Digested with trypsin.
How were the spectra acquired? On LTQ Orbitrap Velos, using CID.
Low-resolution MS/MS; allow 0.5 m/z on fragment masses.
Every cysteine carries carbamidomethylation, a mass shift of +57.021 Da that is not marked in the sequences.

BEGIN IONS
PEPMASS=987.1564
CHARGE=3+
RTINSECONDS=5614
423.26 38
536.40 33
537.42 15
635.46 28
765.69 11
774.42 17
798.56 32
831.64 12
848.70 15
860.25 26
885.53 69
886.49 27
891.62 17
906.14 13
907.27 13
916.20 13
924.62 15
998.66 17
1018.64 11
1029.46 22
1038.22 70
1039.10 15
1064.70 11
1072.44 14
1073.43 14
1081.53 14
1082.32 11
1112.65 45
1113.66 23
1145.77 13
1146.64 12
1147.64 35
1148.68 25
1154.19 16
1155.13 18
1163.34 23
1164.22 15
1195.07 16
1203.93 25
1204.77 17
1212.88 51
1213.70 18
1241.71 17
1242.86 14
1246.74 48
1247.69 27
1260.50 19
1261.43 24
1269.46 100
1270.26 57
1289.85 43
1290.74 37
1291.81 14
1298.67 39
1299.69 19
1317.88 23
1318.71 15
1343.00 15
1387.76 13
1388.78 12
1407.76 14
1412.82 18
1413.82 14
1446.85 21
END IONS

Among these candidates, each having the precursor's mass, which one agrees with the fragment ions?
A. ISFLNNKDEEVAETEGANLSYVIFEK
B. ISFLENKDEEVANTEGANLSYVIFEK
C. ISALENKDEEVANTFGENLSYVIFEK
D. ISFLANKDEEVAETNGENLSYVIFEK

D - ISFLANKDEEVAETNGENLSYVIFEK.

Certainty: confident, 99%
Interpreted peaks:
y3+ 423.26
y4+ 536.40
y4+ M+1 537.42
y5+ 635.46
b14-H2O++ 765.69
b14++ or b7+ 774.42
y6+ 798.56
b15++ 831.64
b16++ 860.25
y7+ 885.53
y7+ M+1 886.49
b17++ 924.62
y8+ 998.66
b9+ 1018.64
b19++ 1038.22
b20++ 1081.53
y9+ 1112.65
y9+ M+1 1113.66
b10+ 1147.64
b10+ M+1 1148.68
b21-H2O++ 1154.19
b21++ 1163.34
b22++ 1212.88
y10+ 1241.71
y10+ M+1 1242.86
b11+ 1246.74
b11+ M+1 1247.69
b23++ 1269.46
y11+ 1298.67
b12+ 1317.88
b12+ M+1 1318.71
b24++ 1343.00
y12+ 1412.82
y12+ M+1 1413.82
b13+ 1446.85